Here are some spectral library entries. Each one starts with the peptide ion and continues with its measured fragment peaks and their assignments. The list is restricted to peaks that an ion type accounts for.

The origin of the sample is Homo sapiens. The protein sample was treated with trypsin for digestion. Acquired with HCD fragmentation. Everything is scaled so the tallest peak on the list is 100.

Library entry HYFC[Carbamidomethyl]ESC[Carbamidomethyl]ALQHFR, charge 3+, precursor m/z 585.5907
133.043 = 29 "imm C(cam)"
136.076 = 42 "imm Y"
158.093 = 19 "y1-NH3"
175.120 = 100 "y1"
273.136 = 33 "a2"
301.130 = 35 "b2"
322.189 = 28 "y2"
430.186 = 15 "b3-H2O"
448.195 = 13 "b3"
459.251 = 42 "y3"
570.279 = 16 "y4-NH3"
608.229 = 18 "b4"
700.390 = 36 "y5"
737.266 = 20 "b5"
771.430 = 36 "y6"
806.291 = 12 "b6-H2O"
931.465 = 20 "y7"
1018.491 = 18 "y8"
1055.368 = 13 "b8"
Confidence: 0.99

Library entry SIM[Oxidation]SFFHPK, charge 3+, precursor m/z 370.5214
84.082 = 15 "imm K-NH3"
86.097 = 100 "imm L/I"
110.072 = 18 "imm H"
120.081 = 62 "imm F"
129.103 = 16 "y1-H2O"
130.087 = 7 "y1-NH3"
147.113 = 14 "y1"
173.129 = 60 "a2"
201.124 = 6 "b2"
207.081 = 3 "int. M[Oxidation]S-CO"
226.156 = 4 "y2-H2O"
235.077 = 3 "int. M[Oxidation]S"
235.120 = 2 "int. HP"
244.166 = 20 "y2"
267.149 = 9 "int. FF-CO"
285.134 = 5 "int. FH"
295.147 = 2 "int. FF"
372.696 = 5 "y6-H2O(2+)"
381.226 = 3 "y3"
382.147 = 2 "int. M[Oxidation]SF"
432.201 = 4 "int. FFH"
528.295 = 6 "y4"
675.362 = 4 "y5"
762.396 = 4 "y6"
Confidence: 0.99